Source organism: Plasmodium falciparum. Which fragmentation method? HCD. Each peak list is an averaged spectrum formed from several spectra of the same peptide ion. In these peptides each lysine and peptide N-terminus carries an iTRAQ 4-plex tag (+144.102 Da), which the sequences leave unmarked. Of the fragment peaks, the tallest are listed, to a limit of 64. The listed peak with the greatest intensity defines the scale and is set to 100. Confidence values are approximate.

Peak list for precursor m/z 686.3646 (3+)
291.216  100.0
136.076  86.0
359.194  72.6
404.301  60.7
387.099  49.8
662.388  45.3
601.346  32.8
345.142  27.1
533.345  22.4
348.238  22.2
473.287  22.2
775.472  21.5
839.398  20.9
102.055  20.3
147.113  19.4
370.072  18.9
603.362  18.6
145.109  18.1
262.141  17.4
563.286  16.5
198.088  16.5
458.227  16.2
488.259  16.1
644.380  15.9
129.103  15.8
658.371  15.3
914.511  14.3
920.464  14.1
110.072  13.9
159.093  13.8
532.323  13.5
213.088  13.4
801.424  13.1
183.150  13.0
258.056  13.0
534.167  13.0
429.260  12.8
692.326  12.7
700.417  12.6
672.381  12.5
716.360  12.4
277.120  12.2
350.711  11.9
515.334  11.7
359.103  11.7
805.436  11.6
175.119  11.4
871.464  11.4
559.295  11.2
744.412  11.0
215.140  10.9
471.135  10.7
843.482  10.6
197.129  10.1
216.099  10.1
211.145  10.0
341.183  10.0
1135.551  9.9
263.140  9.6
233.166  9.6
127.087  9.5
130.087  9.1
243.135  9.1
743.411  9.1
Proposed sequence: NTIQGFDTNFIEELK 0.99
Modifications: only the fixed ones | Molecular formula: C87[13C]6H145N21[15N]2O29 | Bond coverage: 11 of 14 | Order taken from the database: N1-I3, T8-N9
Peak labels: 291.22 y1 | 404.30 y2 | 662.39 y4 | 601.35 b4 | 533.35 y3 | 473.29 b3 | 775.47 y5 | 102.06 imm. E | 145.11 whole tag | 644.38 y4-18 | 658.37 b5 | 920.46 b7 | 515.33 y3-18 | 805.44 b6 | 1135.55 b9